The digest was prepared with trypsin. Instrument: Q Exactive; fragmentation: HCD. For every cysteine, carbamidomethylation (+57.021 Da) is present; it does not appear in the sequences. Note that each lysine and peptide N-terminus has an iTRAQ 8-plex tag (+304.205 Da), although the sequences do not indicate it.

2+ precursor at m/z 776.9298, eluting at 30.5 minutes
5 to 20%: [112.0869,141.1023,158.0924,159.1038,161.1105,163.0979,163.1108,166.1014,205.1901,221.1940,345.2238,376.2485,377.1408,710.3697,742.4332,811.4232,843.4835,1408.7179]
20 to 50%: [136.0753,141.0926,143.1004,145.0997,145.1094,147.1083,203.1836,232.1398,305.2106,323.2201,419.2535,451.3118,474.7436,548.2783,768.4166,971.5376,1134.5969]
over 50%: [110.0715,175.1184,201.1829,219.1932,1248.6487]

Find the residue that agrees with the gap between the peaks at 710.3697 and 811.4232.
The separation is 101.0535, consistent with threonine (T) at residue mass 101.0477.

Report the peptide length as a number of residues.
Residues: 11.

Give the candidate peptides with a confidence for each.
1. NYGATHFIIGR (high, 99%)

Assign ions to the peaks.
110.07 H immonium
175.12 y1
419.25 b1
971.54 y9
474.74 b6^2
136.08 Y immonium
548.28 b7^2
1134.60 y10
305.21 intact tag
232.14 y2
768.42 prec-NH3^2
710.37 b4
811.42 b5
112.09 R-NH3 immonium
843.48 y7
742.43 y6
345.22 y3
158.09 y1-NH3

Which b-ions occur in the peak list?
b1, b4, b5, b6 and b7.

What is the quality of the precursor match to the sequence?
Since the calculated m/z is 776.9305, the error works out to -0.9 ppm.

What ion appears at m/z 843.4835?
The signal at m/z 843.4835 corresponds to y7, namely the last 7 residues (THFIIGR), charge 1+.

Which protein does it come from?
sulfate adenylyltransferase (PCOR1329_LOCUS52058, A0ABN9UVL7, Prorocentrum cordatum), residues 572 to 582; number of other genes with the same peptide: 1.